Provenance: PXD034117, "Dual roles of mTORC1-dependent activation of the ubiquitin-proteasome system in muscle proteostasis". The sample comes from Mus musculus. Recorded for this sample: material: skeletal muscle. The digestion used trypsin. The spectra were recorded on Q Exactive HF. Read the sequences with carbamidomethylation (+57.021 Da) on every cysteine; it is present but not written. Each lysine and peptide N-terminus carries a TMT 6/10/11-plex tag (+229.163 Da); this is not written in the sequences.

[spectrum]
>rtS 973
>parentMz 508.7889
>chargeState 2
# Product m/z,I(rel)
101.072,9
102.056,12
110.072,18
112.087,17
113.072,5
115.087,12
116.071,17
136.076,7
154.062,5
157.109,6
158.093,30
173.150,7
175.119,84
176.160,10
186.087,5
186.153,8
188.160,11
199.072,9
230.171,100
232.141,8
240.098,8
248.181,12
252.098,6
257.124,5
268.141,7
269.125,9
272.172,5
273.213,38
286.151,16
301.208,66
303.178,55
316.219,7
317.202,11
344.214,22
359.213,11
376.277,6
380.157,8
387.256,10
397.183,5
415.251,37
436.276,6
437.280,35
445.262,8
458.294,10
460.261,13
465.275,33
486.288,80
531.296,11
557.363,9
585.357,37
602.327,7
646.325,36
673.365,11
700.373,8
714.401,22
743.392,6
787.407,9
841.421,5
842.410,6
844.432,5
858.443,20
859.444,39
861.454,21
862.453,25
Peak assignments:
101.072: imm(Q)
102.056: imm(E)
112.087: imm(R-NH3)
157.109: y1-H2O
158.093: y1-NH3
175.119: y1
230.171: intact tag
286.151: y2-NH3
303.178: y2
316.219: a1
344.214: b1
387.256: a2
415.251: b2
458.294: a3
486.288: b3
557.363: a4
585.357: b4
602.327: y5
673.365: y6
714.401: b5
ID: NAAVEQR
Conf.: almost certain, 99%
Modified residues: only the fixed ones
Chemical formula: C39[13C]4H74N13[15N]O14
Theoretical neutral mass: 1015.5613 Da
Observed mass: 1015.563 Da